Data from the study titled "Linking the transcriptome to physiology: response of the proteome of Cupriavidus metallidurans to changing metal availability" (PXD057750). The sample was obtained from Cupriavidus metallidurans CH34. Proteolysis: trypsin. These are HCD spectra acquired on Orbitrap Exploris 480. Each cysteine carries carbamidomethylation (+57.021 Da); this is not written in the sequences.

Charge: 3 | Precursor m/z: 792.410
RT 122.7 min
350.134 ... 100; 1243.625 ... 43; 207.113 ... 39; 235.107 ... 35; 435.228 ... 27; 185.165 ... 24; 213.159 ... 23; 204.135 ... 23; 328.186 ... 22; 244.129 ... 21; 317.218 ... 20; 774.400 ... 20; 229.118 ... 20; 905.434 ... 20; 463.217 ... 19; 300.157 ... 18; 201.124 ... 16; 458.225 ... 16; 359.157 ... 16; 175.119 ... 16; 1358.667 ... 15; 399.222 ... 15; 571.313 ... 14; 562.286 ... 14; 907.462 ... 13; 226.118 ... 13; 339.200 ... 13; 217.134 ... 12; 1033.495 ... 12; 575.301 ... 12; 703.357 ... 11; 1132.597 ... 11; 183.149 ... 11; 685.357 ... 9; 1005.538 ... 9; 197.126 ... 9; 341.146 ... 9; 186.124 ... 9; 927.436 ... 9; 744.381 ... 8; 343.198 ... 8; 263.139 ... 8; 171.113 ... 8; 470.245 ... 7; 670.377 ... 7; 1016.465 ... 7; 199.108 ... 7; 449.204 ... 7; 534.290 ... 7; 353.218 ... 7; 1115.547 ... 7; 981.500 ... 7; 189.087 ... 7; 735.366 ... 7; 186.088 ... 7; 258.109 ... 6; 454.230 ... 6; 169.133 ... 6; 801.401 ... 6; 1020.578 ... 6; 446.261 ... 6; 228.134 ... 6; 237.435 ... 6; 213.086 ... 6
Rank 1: YADLVIVDKDPLQMAQEEIGK
Conf.: confident, 99%
Lower-ranked matches: none in contention
Modified residues: none
Elemental formula: C105H171N25O35S
Share of listed intensity explained: 77%
Bond coverage: 14 of 20
Measured neutral mass: 2374.208 Da
Residues whose order the peaks leave open: Y1-A2, I6-K9, P11-L12, G20-K21
Fragment ions:
350.134 ... 100 [b3]; 1243.625 ... 43 [y11]; 207.113 ... 39 [a2]; 235.107 ... 35 [b2]; 435.228 ... 27 [unknown]; 185.165 ... 24 [internal-LV-CO]; 213.159 ... 23 [internal-LV]; 204.135 ... 23 [y2]; 328.186 ... 22 [internal-DLV]; 244.129 ... 21 [internal-DK]; 317.218 ... 20 [y3]; 774.400 ... 20 [y7]; 229.118 ... 20 [internal-DL]; 905.434 ... 20 [y8]; 463.217 ... 19 [b4]; 300.157 ... 18 [internal-ADL]; 201.124 ... 16 [internal-DL-CO]; 458.225 ... 16 [internal-VDKD]; 359.157 ... 16 [internal-DKD]; 175.119 ... 16 [unknown]; 1358.667 ... 15 [y12]; 399.222 ... 15 [internal-ADLV]; 571.313 ... 14 [unknown]; 562.286 ... 14 [b5]; 907.462 ... 13 [y16^2]; 226.118 ... 13 [unknown]; 339.200 ... 13 [internal-PLQ]; 217.134 ... 12 [unknown]; 1033.495 ... 12 [y9]; 575.301 ... 12 [y5]; 703.357 ... 11 [y6]; 1132.597 ... 11 [b10]; 183.149 ... 11 [unknown]; 685.357 ... 9 [y6-H2O]; 1005.538 ... 9 [unknown]; 197.126 ... 9 [unknown]; 341.146 ... 9 [unknown]; 186.124 ... 9 [y2-H2O]; 927.436 ... 9 [unknown]; 744.381 ... 8 [unknown]; 343.198 ... 8 [internal-VDK]; 263.139 ... 8 [unknown]; 171.113 ... 8 [internal-IG]; 470.245 ... 7 [internal-PLQM]; 670.377 ... 7 [unknown]; 1016.465 ... 7 [y9-NH3]; 199.108 ... 7 [unknown]; 449.204 ... 7 [unknown]; 534.290 ... 7 [a5]; 353.218 ... 7 [unknown]; 1115.547 ... 7 [b10-NH3]; 981.500 ... 7 [unknown]; 189.087 ... 7 [unknown]; 735.366 ... 7 [y13-NH3^2]; 186.088 ... 7 [unknown]; 258.109 ... 6 [internal-QE]; 454.230 ... 6 [internal-DPLQ]; 169.133 ... 6 [unknown]; 801.401 ... 6 [b14^2]; 1020.578 ... 6 [unknown]; 446.261 ... 6 [y4]; 228.134 ... 6 [unknown]; 237.435 ... 6 [unknown]; 213.086 ... 6 [internal-DP]